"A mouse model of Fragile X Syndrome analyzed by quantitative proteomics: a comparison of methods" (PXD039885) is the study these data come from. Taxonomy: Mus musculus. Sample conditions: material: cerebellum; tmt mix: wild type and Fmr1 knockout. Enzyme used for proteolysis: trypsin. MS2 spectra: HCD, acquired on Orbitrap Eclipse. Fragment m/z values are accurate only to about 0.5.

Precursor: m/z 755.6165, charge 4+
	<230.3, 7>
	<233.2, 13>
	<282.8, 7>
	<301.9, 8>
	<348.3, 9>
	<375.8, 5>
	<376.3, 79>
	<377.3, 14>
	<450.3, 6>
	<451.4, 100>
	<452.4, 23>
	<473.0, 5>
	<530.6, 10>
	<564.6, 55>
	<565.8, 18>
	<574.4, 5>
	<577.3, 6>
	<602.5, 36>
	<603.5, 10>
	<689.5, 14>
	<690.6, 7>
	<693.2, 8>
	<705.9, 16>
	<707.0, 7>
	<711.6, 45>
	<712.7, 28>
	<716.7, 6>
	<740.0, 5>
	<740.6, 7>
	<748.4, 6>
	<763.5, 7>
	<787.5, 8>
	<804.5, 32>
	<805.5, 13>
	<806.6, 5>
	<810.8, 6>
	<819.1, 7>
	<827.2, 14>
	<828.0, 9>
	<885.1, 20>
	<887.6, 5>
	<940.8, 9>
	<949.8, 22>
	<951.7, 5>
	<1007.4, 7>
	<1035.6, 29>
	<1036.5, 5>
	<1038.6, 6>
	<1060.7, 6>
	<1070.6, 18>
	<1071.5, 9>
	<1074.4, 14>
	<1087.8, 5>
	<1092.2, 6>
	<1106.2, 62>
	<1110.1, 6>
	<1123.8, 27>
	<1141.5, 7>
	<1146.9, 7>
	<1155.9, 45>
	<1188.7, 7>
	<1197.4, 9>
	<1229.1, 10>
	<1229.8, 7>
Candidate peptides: {"[+304.2071]-APESDM[+15.9949]GDEDQDQERDAVFLK[+304.2071]": "99%"}
Theoretical neutral mass: 3018.4374 Da
Precursor mass error: -0.2 ppm
Bond coverage: 12 of 20
Protein match: Band 4.1-like protein 1 (Epb41l1, Q9Z2H5)
Residues: 575-595
Precursor neutral mass: 3018.437 Da
Matched peaks: 451.4 y1, 564.6 y2, 282.8 y2++, 711.6 y3, 810.8 y4, 705.9 y9++, 827.2 y11++, 376.3 b1, 602.5 b3, 689.5 b4, 804.5 b5, 951.7 b6, 748.4 b11++, 348.3 a1, 574.4 a3, 377.3 b1 M+1, 452.4 y1 M+1, 603.5 b3 M+1, 690.6 b4 M+1, 805.5 b5 M+1